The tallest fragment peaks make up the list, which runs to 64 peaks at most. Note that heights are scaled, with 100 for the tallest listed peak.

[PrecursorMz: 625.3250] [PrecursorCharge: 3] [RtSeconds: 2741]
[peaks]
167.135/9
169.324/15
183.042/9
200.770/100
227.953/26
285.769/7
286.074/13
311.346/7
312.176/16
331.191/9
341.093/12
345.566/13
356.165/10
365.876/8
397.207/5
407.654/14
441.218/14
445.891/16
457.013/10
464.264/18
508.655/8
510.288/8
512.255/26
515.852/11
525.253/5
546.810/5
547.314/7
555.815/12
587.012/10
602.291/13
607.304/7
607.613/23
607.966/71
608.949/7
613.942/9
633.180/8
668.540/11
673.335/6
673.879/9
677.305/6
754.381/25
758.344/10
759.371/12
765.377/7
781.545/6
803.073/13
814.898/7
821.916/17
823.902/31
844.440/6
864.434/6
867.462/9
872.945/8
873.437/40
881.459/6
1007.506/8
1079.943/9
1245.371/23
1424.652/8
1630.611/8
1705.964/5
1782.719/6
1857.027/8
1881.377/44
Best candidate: KVETALSN(deam)YLELAEHR
Reliability: strong
Other contenders: none close
Chemical formula: C82H132N22O28; Mass error: -2.7 ppm; Matched intensity: 23%; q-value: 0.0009; From protein: Lipocalin/cytosolic fatty-acid binding domain-containing protein (A0A8R2R486); Position in protein: 167-182; Organism: Bombyx mori; Neutral mass: 1872.953 Da; Order not fixed by the main ion series: T4-A5, L6-N8, E11-L12, H15-R16
Peak annotations: 312.176 y2; 441.218 y3; 512.255 y4; 673.335 y11^2+; 754.381 y6; 759.371 y13^2+; 814.898 y14-18^2+; 823.902 y14^2+; 844.440 b8; 864.434 y15-18^2+; 867.462 y7; 873.437 y15^2+; 1007.506 b9

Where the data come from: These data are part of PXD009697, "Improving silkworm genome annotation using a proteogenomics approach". Organism: Bombyx mori. Proteogenomic reannotation of the silkworm genome using about 9.8 million mass spectra pooled from earlier proteomics analyses of many silkworm tissues (silk glands, gonads, head, brain, endocrine glands, hemolymph, fat body, embryo) of domestic silkworm and posterior silk gland of wild silkworm. Spectra were searched to find new genes, splice variants and corrected gene models. The digest was prepared with trypsin. Acquisition instrument: LTQ Orbitrap.